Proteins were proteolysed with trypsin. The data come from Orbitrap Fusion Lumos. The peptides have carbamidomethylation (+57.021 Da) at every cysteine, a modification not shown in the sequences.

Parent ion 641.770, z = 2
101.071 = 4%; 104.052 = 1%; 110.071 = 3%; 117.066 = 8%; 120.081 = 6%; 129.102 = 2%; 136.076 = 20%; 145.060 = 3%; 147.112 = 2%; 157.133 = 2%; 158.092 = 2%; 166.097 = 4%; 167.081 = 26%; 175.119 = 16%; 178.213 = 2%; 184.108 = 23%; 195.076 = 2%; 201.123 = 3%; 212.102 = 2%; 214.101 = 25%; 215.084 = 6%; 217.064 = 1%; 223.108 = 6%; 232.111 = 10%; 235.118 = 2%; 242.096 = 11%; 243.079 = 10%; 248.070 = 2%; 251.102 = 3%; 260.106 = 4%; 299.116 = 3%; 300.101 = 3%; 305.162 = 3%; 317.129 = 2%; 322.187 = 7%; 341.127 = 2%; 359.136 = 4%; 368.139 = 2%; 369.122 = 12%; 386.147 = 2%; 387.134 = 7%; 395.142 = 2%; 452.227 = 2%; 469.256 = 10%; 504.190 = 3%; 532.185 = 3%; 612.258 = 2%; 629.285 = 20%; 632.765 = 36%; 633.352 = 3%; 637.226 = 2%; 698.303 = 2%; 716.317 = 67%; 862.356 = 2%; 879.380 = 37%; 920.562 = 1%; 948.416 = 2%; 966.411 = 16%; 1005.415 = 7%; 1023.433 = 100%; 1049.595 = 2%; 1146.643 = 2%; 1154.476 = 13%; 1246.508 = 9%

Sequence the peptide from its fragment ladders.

Converting the precursor at m/z 641.770 (2+) to neutral mass gives 1281.525 Da.

From a start of water plus a proton (19.018), the y ions read from the C-terminal end:
y1 175.119: +156.101 = R
y2 322.187: +147.068 = F
y3 469.256: +147.069 = F
y4 629.285: +160.029 = C(+57.02)
y5 716.317: +87.032 = S
y6 879.380: +163.063 = Y
y7 966.411: +87.031 = S
y8 1023.433: +57.022 = G
y9 1154.476: +131.043 = M
From the last y ion up to MH+: 128.06 = Q

b ions: N-terminus first, starting mass one proton (1.007):
b2 260.106: +259.099 = possibly C(+57.02) + V, or M + Q
b3 317.129: +57.023 = G

Result: QMGSYSCFFR, 1281.527 Da (calculated).

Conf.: very high
Interpreted peaks:
- a1, 101.071
- immonium M, 104.052
- internal GS-CO, 117.066
- immonium F, 120.081
- immonium Y, 136.076
- internal GS, 145.060
- y1-NH3, 158.092
- y1, 175.119
- internal SY-CO, 223.108
- a2, 232.111
- b2-H2O, 242.096
- b2-NH3, 243.079
- internal SC, 248.070
- internal SY, 251.102
- b2, 260.106
- b3-H2O, 299.116
- b3-NH3, 300.101
- y2-NH3, 305.162
- b3, 317.129
- y2, 322.187
- b4-H2O, 386.147
- b4-NH3, 387.134
- y3-NH3, 452.227
- y3, 469.256
- y4-NH3, 612.258
- y4, 629.285
- prec-H2O²⁺, 632.765
- b6-NH3, 637.226
- y5-H2O, 698.303
- y5, 716.317
- y6-NH3, 862.356
- y6, 879.380
- y7, 966.411
- y8-H2O, 1005.415
- y8, 1023.433
- y9, 1154.476